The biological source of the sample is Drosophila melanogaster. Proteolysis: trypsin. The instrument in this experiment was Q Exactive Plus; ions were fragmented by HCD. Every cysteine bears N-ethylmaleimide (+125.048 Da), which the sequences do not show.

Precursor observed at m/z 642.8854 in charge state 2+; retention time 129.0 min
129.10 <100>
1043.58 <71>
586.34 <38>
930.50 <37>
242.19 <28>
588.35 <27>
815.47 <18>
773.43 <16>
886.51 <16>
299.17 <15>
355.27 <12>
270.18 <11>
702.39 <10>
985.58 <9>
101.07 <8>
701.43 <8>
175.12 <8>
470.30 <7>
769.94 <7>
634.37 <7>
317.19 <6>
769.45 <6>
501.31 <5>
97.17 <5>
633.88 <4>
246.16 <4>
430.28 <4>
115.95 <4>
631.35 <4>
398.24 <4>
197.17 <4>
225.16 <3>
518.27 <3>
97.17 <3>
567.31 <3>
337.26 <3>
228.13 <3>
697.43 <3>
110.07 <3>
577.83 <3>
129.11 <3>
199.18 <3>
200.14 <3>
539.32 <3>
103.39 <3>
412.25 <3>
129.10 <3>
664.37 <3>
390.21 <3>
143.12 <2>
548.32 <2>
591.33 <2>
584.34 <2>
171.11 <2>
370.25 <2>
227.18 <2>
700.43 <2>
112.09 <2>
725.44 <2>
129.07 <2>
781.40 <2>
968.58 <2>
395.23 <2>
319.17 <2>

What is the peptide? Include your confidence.
LKLDNLSALAAR
Match confidence: 0.99
Other candidates: nothing close

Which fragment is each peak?
y10 (1043.58), y11 2+ (586.34), y9 (930.50), b2 (242.19), y6 (588.35), y8 (815.47), b3 (355.27), y7 (701.43), y1 (175.12), b4 (470.30), precursor-NH3 2+ (634.37), y3 (317.19), y5 (501.31), precursor-H2O 2+ (633.88), y2 (246.16), y4 (430.28), b2-NH3 (225.16), b5-NH3 (567.31), b3-H2O (337.26), int. NL (228.13), b6 (697.43), y11-NH3 2+ (577.83), int. NL-CO (200.14), b5 (584.34), immonium R-NH3 (112.09), b9 (968.58)
Further peaks fit a co-eluting peptide: VAQVLAALQAGSR [z=2] - b2 (171.11), b3 (299.17), y3 (319.17), y4 (390.21), b4 (398.24), y5 (518.27), y6 (631.35), y7 (702.39), y8 (773.43), y9 (886.51), y10 (985.58)